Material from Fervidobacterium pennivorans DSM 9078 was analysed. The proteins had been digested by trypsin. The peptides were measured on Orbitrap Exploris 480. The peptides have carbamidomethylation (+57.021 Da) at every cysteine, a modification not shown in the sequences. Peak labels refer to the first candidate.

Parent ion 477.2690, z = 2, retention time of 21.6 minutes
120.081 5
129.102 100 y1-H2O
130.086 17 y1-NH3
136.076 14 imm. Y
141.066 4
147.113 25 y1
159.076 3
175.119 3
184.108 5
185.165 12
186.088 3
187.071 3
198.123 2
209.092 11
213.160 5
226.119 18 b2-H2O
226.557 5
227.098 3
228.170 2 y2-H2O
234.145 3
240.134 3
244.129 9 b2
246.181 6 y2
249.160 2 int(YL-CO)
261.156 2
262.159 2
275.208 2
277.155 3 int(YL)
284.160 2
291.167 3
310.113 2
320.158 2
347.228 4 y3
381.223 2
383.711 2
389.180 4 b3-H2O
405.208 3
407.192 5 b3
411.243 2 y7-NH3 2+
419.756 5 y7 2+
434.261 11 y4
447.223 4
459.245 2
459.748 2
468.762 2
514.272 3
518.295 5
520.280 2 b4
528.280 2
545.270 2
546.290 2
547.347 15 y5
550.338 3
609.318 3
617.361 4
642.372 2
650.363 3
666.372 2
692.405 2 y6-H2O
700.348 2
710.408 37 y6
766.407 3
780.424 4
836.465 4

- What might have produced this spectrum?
  DKYLSTVK
Reliability: firm, 99%

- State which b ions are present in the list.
  b2, b3 and b4.

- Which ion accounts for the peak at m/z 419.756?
  m/z: 419.756 | Ion: y7 2+ | Description: the last 7 residues (KYLSTVK), charge 2+